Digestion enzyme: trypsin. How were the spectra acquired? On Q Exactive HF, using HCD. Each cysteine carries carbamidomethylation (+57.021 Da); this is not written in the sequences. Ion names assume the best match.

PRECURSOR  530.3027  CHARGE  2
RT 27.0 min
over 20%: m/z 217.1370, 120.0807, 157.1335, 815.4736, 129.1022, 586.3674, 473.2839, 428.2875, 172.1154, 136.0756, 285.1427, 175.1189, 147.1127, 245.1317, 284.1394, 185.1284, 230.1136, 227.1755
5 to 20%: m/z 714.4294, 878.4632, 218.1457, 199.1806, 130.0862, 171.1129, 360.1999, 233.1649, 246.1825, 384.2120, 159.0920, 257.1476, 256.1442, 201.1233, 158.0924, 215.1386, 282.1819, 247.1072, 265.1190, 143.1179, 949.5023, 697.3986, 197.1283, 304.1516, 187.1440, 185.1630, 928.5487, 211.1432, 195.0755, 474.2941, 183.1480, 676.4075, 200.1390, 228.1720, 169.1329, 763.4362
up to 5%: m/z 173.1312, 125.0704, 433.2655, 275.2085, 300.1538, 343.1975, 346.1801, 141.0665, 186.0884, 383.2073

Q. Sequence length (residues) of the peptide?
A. The peptide is 9 residues long.

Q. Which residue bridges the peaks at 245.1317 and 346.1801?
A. The spacing of 101.0484 matches threonine (T), whose residue mass is 101.0477.

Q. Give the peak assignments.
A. 158.0924 -> y1-17, 175.1189 -> y1, 217.1370 -> a2, 245.1317 -> b2, 343.1975 -> internal LTQ, 346.1801 -> b3, 360.1999 -> y3, 473.2839 -> y4, 586.3674 -> y5, 697.3986 -> y6-17, 714.4294 -> y6, 815.4736 -> y7

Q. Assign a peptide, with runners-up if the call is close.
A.
- MLTQIINAR [99%]

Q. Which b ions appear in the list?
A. b2 and b3.

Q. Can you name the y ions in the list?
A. y1, y3, y4, y5, y6 and y7.